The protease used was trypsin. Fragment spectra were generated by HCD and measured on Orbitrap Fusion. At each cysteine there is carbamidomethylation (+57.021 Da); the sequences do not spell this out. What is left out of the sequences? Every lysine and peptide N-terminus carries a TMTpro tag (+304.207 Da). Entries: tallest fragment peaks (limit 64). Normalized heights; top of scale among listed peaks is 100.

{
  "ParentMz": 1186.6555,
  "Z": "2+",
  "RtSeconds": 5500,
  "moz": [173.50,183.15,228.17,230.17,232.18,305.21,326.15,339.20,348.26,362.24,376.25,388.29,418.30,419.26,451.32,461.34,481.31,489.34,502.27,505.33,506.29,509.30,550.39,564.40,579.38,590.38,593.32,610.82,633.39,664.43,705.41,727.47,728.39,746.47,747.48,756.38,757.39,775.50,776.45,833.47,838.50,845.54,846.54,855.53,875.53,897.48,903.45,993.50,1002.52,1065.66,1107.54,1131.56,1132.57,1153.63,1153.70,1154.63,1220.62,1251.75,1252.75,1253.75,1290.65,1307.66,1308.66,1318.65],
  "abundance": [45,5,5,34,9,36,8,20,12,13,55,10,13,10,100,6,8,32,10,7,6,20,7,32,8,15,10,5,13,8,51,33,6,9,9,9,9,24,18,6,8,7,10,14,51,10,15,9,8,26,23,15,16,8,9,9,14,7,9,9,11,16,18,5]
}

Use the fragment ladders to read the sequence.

The uncharged mass of the precursor at m/z 1186.6555 (2+) is 2371.296 Da.

The y series is read from the C-terminus and starts from water plus a proton (19.018):
y1 451.32: +432.30 = K(+304.21)
y2 564.40: +113.08 = L/I
y3 727.47: +163.07 = Y
y4 855.53: +128.06 = Q
y6 1065.66: +210.13 = possibly L/I + P
Remainder from the last y ion to MH+: 1306.64 = an open gap

b ladder, read from the N-terminal end, beginning with a proton (1.007):
b1 376.25: +375.24 = A with the terminal +304.21
b2 489.34: +113.09 = L/I
b3 590.38: +101.04 = T
b4 705.41: +115.03 = D
b5 776.45: +71.04 = A
b6 833.47: +57.02 = G
b7 993.50: +160.03 = C(+57.02)
b8 1107.54: +114.04 = N
b9 1220.62: +113.08 = L/I
b10 1307.66: +87.04 = S

From these steps alone: ALTDAGCNLS[gap 210.13]QYLK. Each L may be isoleucine.

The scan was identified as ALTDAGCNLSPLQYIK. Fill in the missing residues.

210.13 Da is PL, whose residues add up to 210.137.
Peptide mass: 2371.307 Da (calculated).

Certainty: very strong, 99%
Peak labels: 305.21 intact tag, 339.20 internal-PLQ, 348.26 a1, 376.25 b1, 451.32 y1, 461.34 a2, 489.34 b2, 502.27 internal-PLQY, 564.40 y2, 590.38 b3, 633.39 y8++, 705.41 b4, 727.47 y3, 776.45 b5, 833.47 b6, 838.50 y4-NH3, 855.53 y4, 993.50 b7, 1065.66 y6, 1107.54 b8, 1220.62 b9, 1307.66 b10, 1308.66 b10 isotope